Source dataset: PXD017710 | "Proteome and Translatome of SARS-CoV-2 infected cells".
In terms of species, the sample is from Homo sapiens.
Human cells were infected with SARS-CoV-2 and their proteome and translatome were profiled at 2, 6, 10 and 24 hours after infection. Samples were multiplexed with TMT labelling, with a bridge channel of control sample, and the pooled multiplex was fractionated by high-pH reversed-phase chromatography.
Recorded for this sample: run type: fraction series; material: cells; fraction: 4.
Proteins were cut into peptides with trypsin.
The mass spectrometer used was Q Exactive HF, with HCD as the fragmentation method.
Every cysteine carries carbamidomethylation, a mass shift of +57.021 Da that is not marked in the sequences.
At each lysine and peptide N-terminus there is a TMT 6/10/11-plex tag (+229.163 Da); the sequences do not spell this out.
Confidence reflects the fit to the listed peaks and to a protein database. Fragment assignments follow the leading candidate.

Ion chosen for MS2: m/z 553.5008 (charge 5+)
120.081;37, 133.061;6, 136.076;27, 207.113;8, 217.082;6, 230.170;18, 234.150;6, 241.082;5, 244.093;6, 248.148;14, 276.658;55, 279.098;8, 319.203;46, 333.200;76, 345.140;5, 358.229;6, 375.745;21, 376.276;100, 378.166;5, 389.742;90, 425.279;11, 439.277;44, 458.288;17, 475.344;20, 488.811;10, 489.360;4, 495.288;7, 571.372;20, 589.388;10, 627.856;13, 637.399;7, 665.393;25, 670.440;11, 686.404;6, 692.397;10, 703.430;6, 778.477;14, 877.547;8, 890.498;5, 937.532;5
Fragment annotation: y1+ +K at 376.276 | y2+ +V at 475.344 | y3+ +N at 589.388 | y4+ +N at 703.430 | y6+ +SF at 937.532 | b2+ +GA at 358.229 | b3+ +H at 495.288 | b3++ at 248.148 | b4++ +G at 276.658 | b5+ +I at 665.393 | b5++ at 333.200 | b6+ +I at 778.477 | b6++ at 389.742 | b7+ +V at 877.547 | b7++ at 439.277 | b8++ +V at 488.811 | b10++ +YD at 627.856 | y4-NH3+ at 686.404 | a5+ at 637.399 | int TD at 217.082 | int DQ at 244.093 | int YD at 279.098 | int TDQ at 345.140 | int VYD at 378.166 | immonium F at 120.081 | immonium Y at 136.076 | tag ion at 230.170
Top hit: GAHGIIVVYDVTDQESFNNVK
Confidence: 99%
Close rivals: none
PTMs: only the fixed ones
Formula: C118[13C]8H197N29[15N]2O38
Precursor mass error: +1.1 ppm
Intensity explained: 79%
Cleavages seen: 13 of 20
Protein match: Ras-related protein Rab-1A (RAB1A, P62820)
Location: 83-103
Precursor neutral mass: 2762.468 Da
Stretches of unproven order: G1-A2, Y9-D10, V11-E15, S16-F17